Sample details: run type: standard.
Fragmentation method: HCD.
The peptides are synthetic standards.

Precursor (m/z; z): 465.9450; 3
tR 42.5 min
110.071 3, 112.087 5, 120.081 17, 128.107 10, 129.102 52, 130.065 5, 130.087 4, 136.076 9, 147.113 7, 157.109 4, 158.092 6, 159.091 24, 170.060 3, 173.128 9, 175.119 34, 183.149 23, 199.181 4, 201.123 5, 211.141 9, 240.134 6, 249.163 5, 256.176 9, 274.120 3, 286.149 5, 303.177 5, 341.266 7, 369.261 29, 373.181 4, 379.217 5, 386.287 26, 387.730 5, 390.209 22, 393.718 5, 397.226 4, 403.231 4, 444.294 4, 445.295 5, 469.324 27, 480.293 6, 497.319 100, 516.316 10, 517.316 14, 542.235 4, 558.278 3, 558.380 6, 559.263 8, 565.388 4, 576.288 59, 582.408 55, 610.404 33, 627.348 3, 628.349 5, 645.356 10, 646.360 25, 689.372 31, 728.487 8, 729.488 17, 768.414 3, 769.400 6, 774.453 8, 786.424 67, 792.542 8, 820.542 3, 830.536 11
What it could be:
1) RVLQIPLWSQR (prob. 99%)
Modifications: none
Chemical formula: C64H106N20O15
Calculated mass: 1394.8147 Da
Precursor error: -1.1 ppm
Backbone bonds with an ion: 9 of 10
Stretches of unproven order: R1-V2
Annotated peaks: 175.119 y1, 303.177 y2, 390.209 y3, 576.288 y4, 689.372 y5, 786.424 y6, 393.718 y6++, 256.176 b2, 369.261 b3, 497.319 b4, 249.163 b4++, 610.404 b5, 820.542 b7, 157.109 y1-H2O, 158.092 y1-NH3, 286.149 y2-NH3, 373.181 y3-NH3, 558.278 y4-H2O, 559.263 y4-NH3, 768.414 y6-H2O, 769.400 y6-NH3, 120.081 b2-NH3++, 480.293 b4-NH3, 341.266 a3, 469.324 a4, 582.408 a5, 792.542 a7, 274.120 int. WS, 397.226 int. PLW, 112.087 Imm-R-NH3, 159.091 Imm-W